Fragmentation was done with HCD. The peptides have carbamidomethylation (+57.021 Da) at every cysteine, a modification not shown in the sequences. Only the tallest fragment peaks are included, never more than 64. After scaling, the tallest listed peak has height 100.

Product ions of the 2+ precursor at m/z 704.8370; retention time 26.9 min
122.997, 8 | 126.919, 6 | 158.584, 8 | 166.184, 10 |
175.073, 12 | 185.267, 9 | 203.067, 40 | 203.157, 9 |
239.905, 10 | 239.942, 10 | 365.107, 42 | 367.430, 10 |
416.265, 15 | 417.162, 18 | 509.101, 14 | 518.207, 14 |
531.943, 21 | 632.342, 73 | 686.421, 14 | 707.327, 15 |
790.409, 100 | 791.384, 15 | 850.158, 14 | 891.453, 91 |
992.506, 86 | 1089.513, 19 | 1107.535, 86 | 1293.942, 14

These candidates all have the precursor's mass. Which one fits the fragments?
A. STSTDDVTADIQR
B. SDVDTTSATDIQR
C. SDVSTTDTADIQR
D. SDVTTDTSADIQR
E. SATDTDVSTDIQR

B
Series b and y, matched ions: 1 for A, 9 for B, 3 for C, 4 for D and 2 for E.

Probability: 0.99
Fragment matches: 175.073 a2, 203.067 b2, 416.265 y3, 417.162 b4, 518.207 b5, 632.342 y5, 790.409 y7, 891.453 y8, 992.506 y9, 1089.513 y10-H2O, 1107.535 y10